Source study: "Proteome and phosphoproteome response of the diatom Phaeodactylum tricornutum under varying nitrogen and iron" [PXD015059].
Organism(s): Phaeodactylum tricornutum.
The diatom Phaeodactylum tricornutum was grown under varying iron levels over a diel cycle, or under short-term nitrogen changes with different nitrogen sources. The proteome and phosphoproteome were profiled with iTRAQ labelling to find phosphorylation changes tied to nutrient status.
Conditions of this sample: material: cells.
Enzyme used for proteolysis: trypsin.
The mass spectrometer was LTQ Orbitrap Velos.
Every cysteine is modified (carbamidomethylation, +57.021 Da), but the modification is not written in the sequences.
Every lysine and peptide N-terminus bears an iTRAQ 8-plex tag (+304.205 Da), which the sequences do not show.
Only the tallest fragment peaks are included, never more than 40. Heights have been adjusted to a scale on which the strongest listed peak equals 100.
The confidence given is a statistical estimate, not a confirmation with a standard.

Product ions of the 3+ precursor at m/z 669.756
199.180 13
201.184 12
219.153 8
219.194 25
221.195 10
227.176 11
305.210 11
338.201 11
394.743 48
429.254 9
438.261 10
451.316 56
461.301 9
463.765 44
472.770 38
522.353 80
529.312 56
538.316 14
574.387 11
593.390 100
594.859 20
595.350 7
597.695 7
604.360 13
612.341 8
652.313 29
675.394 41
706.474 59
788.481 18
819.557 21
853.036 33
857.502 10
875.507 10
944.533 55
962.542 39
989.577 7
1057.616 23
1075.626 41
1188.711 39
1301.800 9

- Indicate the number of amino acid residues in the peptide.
  The peptide is 14 residues long.

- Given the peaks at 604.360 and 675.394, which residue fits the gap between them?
  The observed gap, 71.034, agrees with the residue mass of alanine (A), 71.037.

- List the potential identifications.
  LADALSSLLLIAAK - 99%

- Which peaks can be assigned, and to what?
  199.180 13 int. LL-CO
201.184 12 n/a
219.153 8 n/a
219.194 25 n/a
221.195 10 n/a
227.176 11 int. LL
305.210 11 intact tag
338.201 11 n/a
394.743 48 n/a
429.254 9 n/a
438.261 10 n/a
451.316 56 y1
461.301 9 n/a
463.765 44 n/a
472.770 38 n/a
522.353 80 y2
529.312 56 n/a
538.316 14 n/a
574.387 11 n/a
593.390 100 y3
594.859 20 n/a
595.350 7 n/a
597.695 7 n/a
604.360 13 b3
612.341 8 n/a
652.313 29 n/a
675.394 41 b4
706.474 59 y4
788.481 18 b5
819.557 21 y5
853.036 33 n/a
857.502 10 b6-H2O
875.507 10 b6
944.533 55 b7-H2O
962.542 39 b7
989.577 7 n/a
1057.616 23 b8-H2O
1075.626 41 b8
1188.711 39 b9
1301.800 9 b10

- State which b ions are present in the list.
  b3, b4, b5, b6, b7, b8, b9 and b10.

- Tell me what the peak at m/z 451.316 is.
  The ion at m/z 451.316 is y1, corresponding to the last residue (K), charge 1+.

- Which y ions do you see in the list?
  y1, y2, y3, y4 and y5.